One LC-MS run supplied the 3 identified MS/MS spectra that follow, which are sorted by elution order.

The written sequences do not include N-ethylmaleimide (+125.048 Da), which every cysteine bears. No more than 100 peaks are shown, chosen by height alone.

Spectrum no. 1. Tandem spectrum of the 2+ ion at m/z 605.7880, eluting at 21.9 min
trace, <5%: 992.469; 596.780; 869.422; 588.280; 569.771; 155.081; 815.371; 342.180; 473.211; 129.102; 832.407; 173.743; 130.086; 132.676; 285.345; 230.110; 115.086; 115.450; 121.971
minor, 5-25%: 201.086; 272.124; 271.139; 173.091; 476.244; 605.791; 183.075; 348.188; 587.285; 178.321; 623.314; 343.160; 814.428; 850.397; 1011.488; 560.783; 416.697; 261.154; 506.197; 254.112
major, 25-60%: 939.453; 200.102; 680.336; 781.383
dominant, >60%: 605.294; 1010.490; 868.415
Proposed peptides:
#1 AQ(deam)AASTGFGASGGK, 0.85
#2 AQAASTGFGASGGK selected as M+1, 0.05
The 1 Da shift has two readings: isotope or deamidation.
Share of listed intensity explained: 63%
Annotation, assuming the first:
| m/z | ion |
|---|---|
| 1010.490 | y12 |
| 868.415 | y10 |
| 939.453 | y11 |
| 680.336 | y8 |
| 781.383 | y9 |
| 201.086 | b2 |
| 272.124 | b3 |
| 173.091 | a2 |
| 476.244 | y6 |
| 605.791 | p^2 |
| 183.075 | b2-H2O |
| 348.188 | y4 |
| 623.314 | y7 |
| 343.160 | b4 |
| 850.397 | y10-H2O |
| 1011.488 | y12 M+1 |
| 261.154 | y3 |
| 254.112 | b3-H2O |
| 992.469 | y12-H2O |
| 596.780 | p-H2O^2 |
| 869.422 | y10 M+1 |
| 129.102 | y1-H2O |
| 130.086 | y1-NH3 |

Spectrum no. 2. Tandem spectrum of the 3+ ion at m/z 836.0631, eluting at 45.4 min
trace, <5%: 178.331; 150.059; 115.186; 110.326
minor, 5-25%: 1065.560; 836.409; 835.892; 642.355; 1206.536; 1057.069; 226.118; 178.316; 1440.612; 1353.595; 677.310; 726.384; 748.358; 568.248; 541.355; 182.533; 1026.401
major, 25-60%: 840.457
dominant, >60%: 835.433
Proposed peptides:
#1 LFTHYTEENAM(ox)SPQPTPEIQR selected as M+1, 0.85
Share of listed intensity explained: 40%
Annotation:
| m/z | ion |
|---|---|
| 840.457 | y7 |
| 1065.560 | y9 |
| 642.355 | y5 |
| 1206.536 | b10 |
| 226.118 | int. PQ |
| 1440.612 | b12 |
| 1353.595 | b11 |
| 726.384 | y6-NH3 |
| 568.248 | b9^2 |

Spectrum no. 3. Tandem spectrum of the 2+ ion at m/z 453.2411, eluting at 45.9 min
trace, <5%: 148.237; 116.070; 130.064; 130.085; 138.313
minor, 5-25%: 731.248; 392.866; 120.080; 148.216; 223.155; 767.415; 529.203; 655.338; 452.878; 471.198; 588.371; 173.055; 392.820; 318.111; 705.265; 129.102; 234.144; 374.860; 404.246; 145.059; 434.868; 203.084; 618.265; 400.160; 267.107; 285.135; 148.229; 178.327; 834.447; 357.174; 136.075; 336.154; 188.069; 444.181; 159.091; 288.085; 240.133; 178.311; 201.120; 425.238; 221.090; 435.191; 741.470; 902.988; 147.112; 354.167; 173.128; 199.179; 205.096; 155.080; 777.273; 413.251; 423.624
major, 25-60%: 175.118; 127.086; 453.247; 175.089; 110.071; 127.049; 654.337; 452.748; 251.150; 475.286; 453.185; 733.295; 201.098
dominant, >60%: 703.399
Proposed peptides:
#1 AMDIAGLSK, 0.99
Share of listed intensity explained: 23%
Annotation:
| m/z | ion |
|---|---|
| 703.399 | y7 |
| 175.089 | a2 |
| 475.286 | y5 |
| 588.371 | y6 |
| 318.111 | b3 |
| 129.102 | y1-H2O |
| 234.144 | y2 |
| 404.246 | y4 |
| 203.084 | b2 |
| 357.174 | int. DIAG |
| 147.112 | y1 |
| 130.085 | y1-NH3 |

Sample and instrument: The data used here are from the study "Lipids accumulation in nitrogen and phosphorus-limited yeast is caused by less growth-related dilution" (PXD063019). Species listed for the study: Yarrowia lipolytica and Rhodotorula toruloides. Proteolysis was carried out with trypsin. Peptide fragmentation: HCD.